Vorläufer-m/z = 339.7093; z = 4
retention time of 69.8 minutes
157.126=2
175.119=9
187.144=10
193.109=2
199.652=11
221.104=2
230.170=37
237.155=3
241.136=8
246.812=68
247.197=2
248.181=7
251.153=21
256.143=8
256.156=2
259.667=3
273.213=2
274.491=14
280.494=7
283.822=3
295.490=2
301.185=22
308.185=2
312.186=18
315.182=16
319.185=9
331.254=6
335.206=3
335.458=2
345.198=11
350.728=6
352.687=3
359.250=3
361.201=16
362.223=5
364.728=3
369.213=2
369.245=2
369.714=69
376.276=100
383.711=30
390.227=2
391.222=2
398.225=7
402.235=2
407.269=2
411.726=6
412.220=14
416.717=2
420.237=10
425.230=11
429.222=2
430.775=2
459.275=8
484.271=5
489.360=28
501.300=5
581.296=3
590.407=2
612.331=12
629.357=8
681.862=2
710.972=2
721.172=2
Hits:
1) [+229.1629]-DRQHTLK[+229.1629], 99%
PTMs: a TMT 6/10/11-plex tag on the N-terminus and a TMT 6/10/11-plex tag on K7 | Elemental formula: C53[13C]8H104N16[15N]2O16 | Precursor error: -0.4 ppm | Share of listed intensity explained: 44% | Cleavages seen: 6 of 6 | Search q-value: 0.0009 | Protein's organism: Homo sapiens | Measured neutral mass: 1354.808 Da
Assigned peaks:
157.126=2 "?"
175.119=9 "?"
187.144=10 "?"
193.109=2 "?"
199.652=11 "?"
221.104=2 "?"
230.170=37 "cleaved tag"
237.155=3 "?"
241.136=8 "?"
246.812=68 "?"
247.197=2 "?"
248.181=7 "?"
251.153=21 "b2(2+)"
256.143=8 "b4(3+)"
256.156=2 "?"
259.667=3 "?"
273.213=2 "?"
274.491=14 "?"
280.494=7 "?"
283.822=3 "?"
295.490=2 "?"
301.185=22 "?"
308.185=2 "?"
312.186=18 "?"
315.182=16 "b3(2+)"
319.185=9 "?"
331.254=6 "?"
335.206=3 "precursor-H2O(4+)"
335.458=2 "precursor-H2O(4+) iso1"
345.198=11 "b1"
350.728=6 "?"
352.687=3 "?"
359.250=3 "y1-NH3"
361.201=16 "?"
362.223=5 "?"
364.728=3 "?"
369.213=2 "?"
369.245=2 "?"
369.714=69 "?"
376.276=100 "y1"
383.711=30 "b4(2+)"
390.227=2 "?"
391.222=2 "?"
398.225=7 "?"
402.235=2 "?"
407.269=2 "?"
411.726=6 "?"
412.220=14 "?"
416.717=2 "?"
420.237=10 "?"
425.230=11 "b5-H2O(2+)"
429.222=2 "?"
430.775=2 "?"
459.275=8 "?"
484.271=5 "b2-NH3"
489.360=28 "y2"
501.300=5 "b2"
581.296=3 "?"
590.407=2 "y3"
612.331=12 "b3-NH3"
629.357=8 "b3"
681.862=2 "?"
710.972=2 "?"
721.172=2 "?"

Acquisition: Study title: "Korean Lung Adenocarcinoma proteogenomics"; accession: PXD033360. The biological material was derived from Homo sapiens. Proteogenomic study of lung adenocarcinoma in never-smokers lacking EGFR and ALK alterations, integrating genome, transcriptome and TMT-based proteome and phosphoproteome of tumors and adjacent normal tissue. Tumors were classified into proliferation, immune, angiogenesis and metabolism subgroups with distinct outcomes. Each run is one high-pH fraction of a TMT 10-plex set mixing several patients' samples. Recorded for this sample: material: lung tissue; clinical group: never-smoker lung adenocarcinoma without EGFR or ALK alteration; extract: tryptic peptides, high-pH reversed-phase fraction, global proteome; fraction: 17. Proteins were cut into peptides with trypsin. Spectra were acquired by HCD fragmentation; the instrument was Q Exactive.